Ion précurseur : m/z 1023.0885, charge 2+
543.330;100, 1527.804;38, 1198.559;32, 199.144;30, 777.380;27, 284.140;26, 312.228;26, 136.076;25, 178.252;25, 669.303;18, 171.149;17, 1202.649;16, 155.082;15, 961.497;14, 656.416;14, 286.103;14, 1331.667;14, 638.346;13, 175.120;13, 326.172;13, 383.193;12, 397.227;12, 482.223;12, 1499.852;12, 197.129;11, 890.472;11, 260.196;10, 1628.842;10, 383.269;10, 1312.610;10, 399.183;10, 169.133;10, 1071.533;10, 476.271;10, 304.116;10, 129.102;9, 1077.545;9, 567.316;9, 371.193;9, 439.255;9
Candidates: {"VVLAYSGGLDTSIIIPWLK": "high"}
Modified residues: none
Calculated monoisotopic mass: 2044.1609 Da
Matched intensity: 42%
Observed mass: 2044.162 Da
Assignments: y1-H2O 129.102, Y immonium 136.076, a2 171.149, b2 199.144, y2 260.196, internal-DTS-H2O 286.103, internal-DTS 304.116, b3 312.228, b4 383.269, internal-IPW 397.227, y4 543.330, y5 656.416, y14 1499.852

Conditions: Species sampled: Moorella thermoacetica ATCC 39073. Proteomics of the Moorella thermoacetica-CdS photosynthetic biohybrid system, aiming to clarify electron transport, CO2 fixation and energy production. Recorded for this sample: strain: ATCC 39073. The sample was digested using trypsin. Instrument: Orbitrap Fusion Lumos; fragmentation: HCD.